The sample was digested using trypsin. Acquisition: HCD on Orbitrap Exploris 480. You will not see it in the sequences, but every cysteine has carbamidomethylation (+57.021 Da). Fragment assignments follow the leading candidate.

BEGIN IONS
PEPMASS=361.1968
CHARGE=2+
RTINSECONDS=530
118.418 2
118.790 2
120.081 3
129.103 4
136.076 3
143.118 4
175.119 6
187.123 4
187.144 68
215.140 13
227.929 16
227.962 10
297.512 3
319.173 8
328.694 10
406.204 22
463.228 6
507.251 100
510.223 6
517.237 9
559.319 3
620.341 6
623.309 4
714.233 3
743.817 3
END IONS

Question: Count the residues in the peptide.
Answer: The peptide is 7 residues long.

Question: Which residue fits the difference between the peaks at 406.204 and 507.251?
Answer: The interval measures 101.047 and matches threonine (T), residue mass 101.048.

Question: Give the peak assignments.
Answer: 175.119 is y1, 187.144 is a2, 215.140 is b2, 319.173 is y3, 406.204 is y4, 507.251 is y5, 620.341 is y6

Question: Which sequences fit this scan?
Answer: TLTSGSR
Reliability: 0.99
Alternatives: none close

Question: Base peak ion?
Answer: For m/z 507.251, the assignment is y5: the last 5 residues (TSGSR), charge 1+.

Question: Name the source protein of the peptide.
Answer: BTB/POZ domain-containing protein KCTD16 (Kctd16, Q5DTY9, Mus musculus), residues 367 to 373 (other genes whose proteins hold it: 2).

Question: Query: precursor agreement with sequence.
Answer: Theory gives m/z 361.1956; the error is then +3.4 ppm.